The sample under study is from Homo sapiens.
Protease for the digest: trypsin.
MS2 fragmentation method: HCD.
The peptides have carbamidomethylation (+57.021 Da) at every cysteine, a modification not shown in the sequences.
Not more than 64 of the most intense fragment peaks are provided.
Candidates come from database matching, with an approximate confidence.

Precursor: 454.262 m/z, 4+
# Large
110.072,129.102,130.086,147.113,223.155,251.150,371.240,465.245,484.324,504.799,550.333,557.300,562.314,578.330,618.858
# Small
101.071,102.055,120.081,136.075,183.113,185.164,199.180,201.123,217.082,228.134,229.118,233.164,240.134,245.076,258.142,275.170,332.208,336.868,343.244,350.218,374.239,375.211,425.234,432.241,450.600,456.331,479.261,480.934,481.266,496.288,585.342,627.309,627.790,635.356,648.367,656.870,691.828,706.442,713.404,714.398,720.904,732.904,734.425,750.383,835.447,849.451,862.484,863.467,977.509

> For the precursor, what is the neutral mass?
Taking the proton mass 1.00728 off the m/z and then multiplying by 4 gives 1813.019 Da.

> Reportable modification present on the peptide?
None.

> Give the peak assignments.
147.113	y1
275.170	y2
374.239	y3
504.799	y8++
336.868	y8+++
562.314	y9++
375.211	y9+++
618.858	y10++
450.600	y11+++
732.904	y12++
251.150	b2
350.218	b3
465.245	b4
578.330	b5
720.904	b12++
480.934	b12+++
129.102	y1-H2O
130.086	y1-NH3
258.142	y2-NH3
496.288	y8-NH3++
332.208	b3-H2O
223.155	a2
550.333	a5
201.123	internal DL-CO
228.134	internal VQ
229.118	internal DL
479.261	internal LLDH
101.071	imm Q
102.055	imm E
110.072	imm H
481.266	b12+++ isotope

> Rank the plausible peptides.
HLVDLLDHRVLEVQK
Probability correct: 0.99